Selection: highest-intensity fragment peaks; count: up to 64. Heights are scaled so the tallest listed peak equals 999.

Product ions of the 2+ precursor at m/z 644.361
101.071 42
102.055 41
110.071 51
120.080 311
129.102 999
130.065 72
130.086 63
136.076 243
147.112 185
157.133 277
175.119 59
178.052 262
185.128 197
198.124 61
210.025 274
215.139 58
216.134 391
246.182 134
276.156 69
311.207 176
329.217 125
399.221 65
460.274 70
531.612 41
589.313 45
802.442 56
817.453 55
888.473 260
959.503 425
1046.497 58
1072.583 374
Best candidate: SKLAGLEEALQ[Deamidated]K (confident)
Modified residues: deamidation on Q11; Molecular formula: C56H98N14O20; Calculated mass: 1286.7082 Da; Bonds covered: 7 of 11; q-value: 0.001; Neutral mass: 1286.707 Da; Residues the ladder does not order: S1-K2, G5-E7, A9-L10
Fragment matches: 147.112 y1+ +K; 276.156 y2+ +Q[Deamidated]; 460.274 y4+ +AL; 589.313 y5+ +E; 888.473 y8+ +GLE; 959.503 y9+ +A; 1072.583 y10+ +L; 216.134 b2+ +SK; 329.217 b3+ +L; 129.102 y1-H2O+; 130.086 y1-NH3+; 198.124 b2-H2O+; 311.207 b3-H2O+; 157.133 int(LA-CO); 185.128 int(LA); 102.055 imm E

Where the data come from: The origin of the sample is Homo sapiens. Sample conditions: material: depleted plasma; time: baseline; treatment: none (pre-treatment); clinical group: axial spondyloarthritis, non-responder. The proteins underwent trypsin digestion. Run on Q Exactive HF.